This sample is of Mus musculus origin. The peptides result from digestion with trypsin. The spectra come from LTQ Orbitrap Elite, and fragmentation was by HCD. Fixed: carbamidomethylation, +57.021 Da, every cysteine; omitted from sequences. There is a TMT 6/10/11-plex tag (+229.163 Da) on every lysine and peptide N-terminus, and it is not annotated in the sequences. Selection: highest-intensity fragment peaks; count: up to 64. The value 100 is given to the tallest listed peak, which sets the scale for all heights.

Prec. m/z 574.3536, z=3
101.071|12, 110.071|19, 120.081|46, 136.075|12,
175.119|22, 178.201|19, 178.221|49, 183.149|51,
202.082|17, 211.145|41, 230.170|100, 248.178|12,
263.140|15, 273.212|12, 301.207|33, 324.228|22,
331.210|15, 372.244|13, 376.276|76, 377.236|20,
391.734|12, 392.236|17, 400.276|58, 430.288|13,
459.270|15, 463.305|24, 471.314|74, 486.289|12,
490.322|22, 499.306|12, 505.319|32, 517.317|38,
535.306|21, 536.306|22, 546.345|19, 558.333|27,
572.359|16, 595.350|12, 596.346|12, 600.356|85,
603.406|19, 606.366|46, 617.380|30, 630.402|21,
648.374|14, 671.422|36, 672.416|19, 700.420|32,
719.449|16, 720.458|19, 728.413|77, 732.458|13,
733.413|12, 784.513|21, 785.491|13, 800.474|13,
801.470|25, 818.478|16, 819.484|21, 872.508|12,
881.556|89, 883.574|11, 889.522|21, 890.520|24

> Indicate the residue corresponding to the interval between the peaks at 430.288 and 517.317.
For a gap of 87.029, the match is serine (S), with residue mass 87.032.

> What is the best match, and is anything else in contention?
SISLTSALLTEK, 0.99

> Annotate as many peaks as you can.
376.276  y1+
505.319  y2+
606.366  y3+
719.449  y4+
430.288  b2+
517.317  b3+
630.402  b4+
818.478  b6+
889.522  b7+
499.306  b3-H2O+
800.474  b6-H2O+
230.170  tag ion

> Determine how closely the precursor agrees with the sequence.
The error is +0.1 ppm relative to the theoretical m/z of 574.3535.

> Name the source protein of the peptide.
CAP-Gly domain-containing linker protein 1 (Clip1, Q922J3), residues 1187 to 1198.

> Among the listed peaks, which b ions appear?
b2, b3, b4, b6 and b7.

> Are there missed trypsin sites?
Missed sites: 0.